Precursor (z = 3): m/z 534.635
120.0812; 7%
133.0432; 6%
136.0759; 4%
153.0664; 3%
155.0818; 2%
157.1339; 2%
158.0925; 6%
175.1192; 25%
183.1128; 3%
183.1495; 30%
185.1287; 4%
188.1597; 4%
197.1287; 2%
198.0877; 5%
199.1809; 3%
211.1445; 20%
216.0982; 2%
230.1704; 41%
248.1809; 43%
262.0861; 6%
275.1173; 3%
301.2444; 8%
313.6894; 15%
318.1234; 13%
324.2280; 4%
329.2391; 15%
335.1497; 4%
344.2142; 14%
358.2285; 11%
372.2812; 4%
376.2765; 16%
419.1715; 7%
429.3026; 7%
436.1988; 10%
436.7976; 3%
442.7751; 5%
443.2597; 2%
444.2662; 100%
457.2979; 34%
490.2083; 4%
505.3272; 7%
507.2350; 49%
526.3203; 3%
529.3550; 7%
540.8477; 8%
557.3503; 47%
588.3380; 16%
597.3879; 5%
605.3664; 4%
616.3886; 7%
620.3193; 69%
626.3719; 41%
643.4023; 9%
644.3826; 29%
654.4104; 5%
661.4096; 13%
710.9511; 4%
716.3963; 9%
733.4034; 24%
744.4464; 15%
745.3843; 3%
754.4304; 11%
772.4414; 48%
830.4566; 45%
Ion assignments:
175.12	y1 +R
335.15	y2 +C[Carbamidomethyl]
436.20	y3 +T
507.24	y4 +A
620.32	y5 +I
733.40	y6 +L
830.46	y7 +P
329.24	b1 +[TMT6plex]-V
444.27	b2 +D
557.35	b3 +L
644.38	b4 +S
772.44	b5 +Q
158.09	y1-NH3
318.12	y2-NH3
419.17	y3-NH3
490.21	y4-NH3
626.37	b4-H2O
754.43	b5-H2O
301.24	a1
529.36	a3
616.39	a4
744.45	a5
157.13	IA-CO internal
183.15	PL-CO internal
185.13	IA internal
198.09	SQ-H2O internal
211.14	PL internal
216.10	SQ internal
262.09	TC[Carbamidomethyl] internal
324.23	PLI internal
133.04	imm(C(cam))
230.17	intact tag
Best match: [TMT6plex]-VDLSQPLIATC[Carbamidomethyl]R [near certain]
Mods: a TMT 6/10/11-plex tag on the N-terminus and carbamidomethylation on C11; Molecular formula: C66[13C]4H121N18[15N]O21S; Intensity explained: 72%; Measured neutral mass: 1600.883 Da; Residues whose order the peaks leave open: none

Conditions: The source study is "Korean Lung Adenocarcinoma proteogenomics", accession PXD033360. Taxonomy: Homo sapiens. Digest: trypsin. The fragmentation method was HCD, and the measurements were made on Q Exactive.